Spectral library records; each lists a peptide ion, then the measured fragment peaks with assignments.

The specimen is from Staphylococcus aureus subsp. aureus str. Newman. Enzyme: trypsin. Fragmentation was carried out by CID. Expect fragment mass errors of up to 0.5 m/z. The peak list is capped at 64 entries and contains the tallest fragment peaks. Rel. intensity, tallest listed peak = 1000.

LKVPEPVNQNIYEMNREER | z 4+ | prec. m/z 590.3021
227.14 37
242.26 42 (b2)
304.32 31 (y2)
332.95 65
341.25 73 (b3)
368.33 63
382.39 170 (b7^2)
438.23 33
439.24 32
446.62 37
447.54 58
482.32 40
488.81 45
494.86 76
503.56 85 (b9^2)
521.07 44
527.57 37
532.85 355 (y12^3)
537.53 32
551.64 48
555.09 33
560.33 77
561.29 45
563.97 540 (y8^2)
564.92 32
567.46 138 (b5)
568.54 29 (b5 M+1)
572.15 37
581.32 76
581.94 117
616.97 52 (b11^2)
617.59 44
620.62 195 (y9^2)
621.47 63
640.85 29
664.63 35 (b6)
667.97 103
669.10 30
673.63 503 (y16^3)
677.59 416 (y10^2)
678.47 80
700.85 124
706.38 241
707.02 152
717.58 28
733.15 57
741.68 205 (y11^2)
742.46 34
743.56 30
746.62 33
749.22 40
763.60 110 (b7)
764.57 38 (b7 M+1)
790.13 195
792.28 36
798.70 1000 (y12^2)
799.61 118
839.86 31
847.97 29 (y13^2)
848.77 33
853.59 94
888.37 35
896.72 95 (y14^2)
897.62 28
Confidence: 99%

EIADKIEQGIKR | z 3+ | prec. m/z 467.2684
175.15 71 (y1)
197.11 77
215.10 80 (a2 or b4^2)
243.16 44 (b2)
292.44 348
301.17 188 (y5^2)
303.18 89 (y2)
318.74 66
324.63 61
346.22 139
356.95 64
362.96 80 (y9^3)
365.06 61
365.79 60 (y6^2)
386.59 403 (y10^3)
403.90 78
410.88 74
416.07 68
417.82 53
422.14 139 (y7^2)
424.34 73
430.36 81
436.48 46
438.29 60
439.38 60
441.07 66
444.49 76
445.19 58
448.96 182
450.01 103
452.20 87
455.44 516 (b8-H2O^2 or y4-H2O)
458.12 958
461.23 1000 (prec-H2O^3)
473.32 207 (y4)
477.74 41
486.29 352 (y8^2)
486.91 102
499.19 41
500.45 42
502.42 44
527.53 55
530.54 59
535.02 51
543.93 295 (y9^2)
547.79 102
565.44 86
570.66 84
571.48 43
579.50 890 (y10^2)
584.92 379
601.41 90 (y5)
606.80 60
631.42 95
642.56 62
649.58 69
650.52 43
652.39 72
682.51 50
691.37 56
732.43 64
733.64 49
781.48 158 (b7-H2O)
799.43 41 (b7)
Confidence: 99%